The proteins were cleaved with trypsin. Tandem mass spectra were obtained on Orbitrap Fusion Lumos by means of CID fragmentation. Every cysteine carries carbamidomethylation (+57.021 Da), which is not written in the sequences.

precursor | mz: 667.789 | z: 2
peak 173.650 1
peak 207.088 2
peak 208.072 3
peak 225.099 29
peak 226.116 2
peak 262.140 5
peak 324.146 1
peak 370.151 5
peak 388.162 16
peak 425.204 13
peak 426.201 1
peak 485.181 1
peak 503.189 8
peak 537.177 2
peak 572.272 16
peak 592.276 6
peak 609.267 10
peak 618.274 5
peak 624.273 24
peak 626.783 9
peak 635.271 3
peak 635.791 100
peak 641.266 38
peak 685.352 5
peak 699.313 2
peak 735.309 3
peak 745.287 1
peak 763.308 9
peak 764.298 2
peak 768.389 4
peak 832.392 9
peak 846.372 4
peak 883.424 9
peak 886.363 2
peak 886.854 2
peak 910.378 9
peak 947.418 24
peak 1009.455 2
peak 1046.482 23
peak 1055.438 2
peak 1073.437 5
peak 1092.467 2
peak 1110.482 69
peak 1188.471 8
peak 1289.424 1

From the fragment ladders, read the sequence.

For precursor m/z 667.789 and charge 2+: neutral mass 1333.563 Da.

y series from the C-terminal end, starting value H2O + H+ (19.018):
y2 262.140: +243.122 = a gap, perhaps D + K, or R + S
y3 425.204: +163.064 = Y
y4 572.272: +147.068 = F
y5 685.352: +113.080 = L/I
y6 832.392: +147.040 = M(+15.99)
y7 947.418: +115.026 = D
y8 1110.482: +163.064 = Y
Interval from the last y ion to the full peptide (MH+): 224.09 = a gap, perhaps H + S

b ladder, read from the N-terminal end, beginning with a proton (1.007):
b2 225.099: +224.092 = a gap, perhaps H + S
b3 388.162: +163.063 = Y
b4 503.189: +115.027 = D
b6 763.308: +260.119 = a gap, perhaps L/I + M(+15.99), or P + Y
b7 910.378: +147.070 = F
b8 1073.437: +163.059 = Y
b9 1188.471: +115.034 = D
Subtract the last b ion from the whole peptide (MH+, less water): 128.09 = K

The steps fix [224.092 Da]YDM[Oxidation]LFYDK, where a mass stands for residues that they leave open. Mass does not tell L from I, so L stands for either.

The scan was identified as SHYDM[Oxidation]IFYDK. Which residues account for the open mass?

Gap 224.092 -> SH (224.091)
Peptide mass: 1333.565 Da (calculated).

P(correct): 0.99
Fragment annotation:
635.791: precursor-CH4SO^2
1110.482: y8
225.099: b2
624.273: y9^2
947.418: y7
1046.482: y8-CH4SO
572.272: y4
388.162: b3
425.204: y3
763.308: b6
910.378: b7
832.392: y6
883.424: y7-CH4SO
503.189: b4
1188.471: b9
592.276: y9-CH4SO^2
370.151: b3-H2O
1073.437: b8
685.352: y5
262.140: y2
768.389: y6-CH4SO
735.309: a6
207.088: b2-H2O
699.313: b6-CH4SO
1092.467: y8-H2O
1055.438: b8-H2O
485.181: b4-H2O